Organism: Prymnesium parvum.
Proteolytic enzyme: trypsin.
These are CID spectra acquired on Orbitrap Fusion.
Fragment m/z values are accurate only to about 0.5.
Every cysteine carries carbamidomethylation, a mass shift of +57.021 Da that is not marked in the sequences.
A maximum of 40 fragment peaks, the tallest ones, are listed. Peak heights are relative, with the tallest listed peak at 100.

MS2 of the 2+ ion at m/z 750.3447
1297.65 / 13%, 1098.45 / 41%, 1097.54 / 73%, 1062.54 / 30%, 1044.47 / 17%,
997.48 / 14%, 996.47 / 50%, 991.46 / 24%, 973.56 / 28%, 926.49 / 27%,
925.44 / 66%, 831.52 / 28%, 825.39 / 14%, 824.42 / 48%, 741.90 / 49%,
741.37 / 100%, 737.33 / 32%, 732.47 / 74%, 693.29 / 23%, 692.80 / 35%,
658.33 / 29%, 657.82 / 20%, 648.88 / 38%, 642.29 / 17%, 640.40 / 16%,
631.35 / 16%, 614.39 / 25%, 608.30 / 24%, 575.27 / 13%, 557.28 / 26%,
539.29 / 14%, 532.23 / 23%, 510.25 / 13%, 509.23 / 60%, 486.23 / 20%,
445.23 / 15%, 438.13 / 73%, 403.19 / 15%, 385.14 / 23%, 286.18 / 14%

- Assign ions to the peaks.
  438.13 is y3 +CMK, 509.23 is y4 +A, 608.30 is y5 +V, 737.33 is y6 +E, 824.42 is y7 +S, 925.44 is y8 +T, 996.47 is y9 +A, 1097.54 is y10 +T, 1297.65 is y12 +TV, 403.19 is b4, 575.27 is b6 +TA, 991.46 is b10, 1062.54 is b11 +A, 640.40 is y12-H2O^2, 286.18 is b3-H2O, 385.14 is b4-H2O, 486.23 is b5-H2O, 557.28 is b6-H2O, 658.33 is b7-H2O, 973.56 is b10-H2O, 1044.47 is b11-H2O, 741.37 is p-H2O^2, 510.25 is y4+i, 825.39 is y7+i, 926.49 is y8+i, 997.48 is y9+i, 1098.45 is y10+i

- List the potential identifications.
  MATVTATSEVACMK (prob. 0.99)

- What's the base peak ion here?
  The peak at m/z 741.37 comes from p-H2O^2, that is, the whole peptide after loss of water.

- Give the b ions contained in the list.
  b4, b6, b10 and b11.

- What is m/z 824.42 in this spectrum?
  Assignment for m/z 824.42: y7, i.e. the last 7 residues (SEVACMK), charge 1+.

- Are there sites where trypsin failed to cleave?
  None were missed.